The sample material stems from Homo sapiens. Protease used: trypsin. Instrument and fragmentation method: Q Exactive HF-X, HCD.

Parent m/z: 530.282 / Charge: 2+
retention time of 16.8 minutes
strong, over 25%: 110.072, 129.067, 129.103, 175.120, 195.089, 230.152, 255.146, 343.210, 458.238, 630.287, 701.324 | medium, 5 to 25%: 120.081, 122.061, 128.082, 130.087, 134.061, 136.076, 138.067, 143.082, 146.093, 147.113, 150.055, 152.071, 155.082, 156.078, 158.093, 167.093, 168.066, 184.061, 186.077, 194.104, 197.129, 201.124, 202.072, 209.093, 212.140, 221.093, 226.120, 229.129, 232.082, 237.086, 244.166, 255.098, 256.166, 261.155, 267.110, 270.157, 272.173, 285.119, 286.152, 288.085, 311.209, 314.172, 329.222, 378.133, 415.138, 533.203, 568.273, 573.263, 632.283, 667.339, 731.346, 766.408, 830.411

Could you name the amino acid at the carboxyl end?
Histidine [H].

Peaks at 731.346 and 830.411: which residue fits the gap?
The gap amounts to 99.065; the matching residue is valine (V) at residue mass 99.068.

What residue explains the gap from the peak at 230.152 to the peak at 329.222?
The observed gap, 99.070, agrees with the residue mass of valine (V), 99.068.

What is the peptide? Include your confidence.
TKVVVTM(+15.99)EH 0.99

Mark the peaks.
110.07: imm(H), 138.07: y1-H2O, 156.08: y1, 212.14: b2-H2O, 230.15: b2, 267.11: y4 2+, 285.12: y2, 311.21: b3-H2O, 329.22: b3, 378.13: internal TM(+15.99)E, 533.20: y4, 568.27: y5-CH4SO, 632.28: y5, 731.35: y6, 830.41: y7